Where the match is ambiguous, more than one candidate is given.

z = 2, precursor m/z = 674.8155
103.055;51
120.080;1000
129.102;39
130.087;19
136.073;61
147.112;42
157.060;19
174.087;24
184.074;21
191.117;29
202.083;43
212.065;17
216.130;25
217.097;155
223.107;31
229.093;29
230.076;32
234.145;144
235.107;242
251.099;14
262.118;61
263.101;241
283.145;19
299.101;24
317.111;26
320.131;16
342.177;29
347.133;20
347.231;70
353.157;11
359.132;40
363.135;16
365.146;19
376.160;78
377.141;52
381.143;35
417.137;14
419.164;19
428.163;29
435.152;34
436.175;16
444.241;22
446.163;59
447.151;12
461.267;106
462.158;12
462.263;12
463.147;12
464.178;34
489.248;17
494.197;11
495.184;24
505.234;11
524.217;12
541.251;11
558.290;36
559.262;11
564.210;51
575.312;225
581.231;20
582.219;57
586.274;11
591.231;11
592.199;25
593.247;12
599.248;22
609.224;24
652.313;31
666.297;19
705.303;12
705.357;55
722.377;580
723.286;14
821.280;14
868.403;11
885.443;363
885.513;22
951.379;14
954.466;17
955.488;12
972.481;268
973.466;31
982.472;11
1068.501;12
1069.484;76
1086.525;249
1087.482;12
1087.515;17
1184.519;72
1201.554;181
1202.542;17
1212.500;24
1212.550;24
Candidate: FDNSYFNNLSK (confidence 0.99)
Mass error: +5.1 ppm
Intensity explained: 80%
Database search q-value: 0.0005
Measured neutral mass: 1347.616 Da
Annotation:
ion	m/z
imm F	120.08
y6	722.38
y7	885.44
y8	972.48
y9	1086.53
a2	235.11
b2	263.10
y5	575.31
y10	1201.55
y2	234.15
y4	461.27
int FNN	376.16
y9-NH3	1069.48
b10-H2O	1184.52
y3	347.23
imm Y	136.07
int FN	262.12
b4-H2O	446.16
y6-NH3	705.36
b3	377.14
int NS	202.08
y1	147.11
b3-H2O	359.13
y1-H2O	129.10
y5-NH3	558.29
b4	464.18
int DN	230.08
int NN	229.09
int NNL	342.18
y2-H2O	216.13
int NS-CO	174.09
b5-H2O	609.22
y4-NH3	444.24
int NSY-H2O	347.13
y1-NH3	130.09
int NSY	365.15
precursor-NH3^2	666.30
int FNNL	489.25
y8-H2O	954.47
b4-NH3	447.15
y9-H2O	1068.50
y7-NH3	868.40

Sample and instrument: Origin (species): Cannabis sativa. Sample conditions: material: hypocotyl; treatment: cadmium + silicon. The proteins were cleaved with trypsin. Mass spectrometer TripleTOF 6600, fragmentation CID.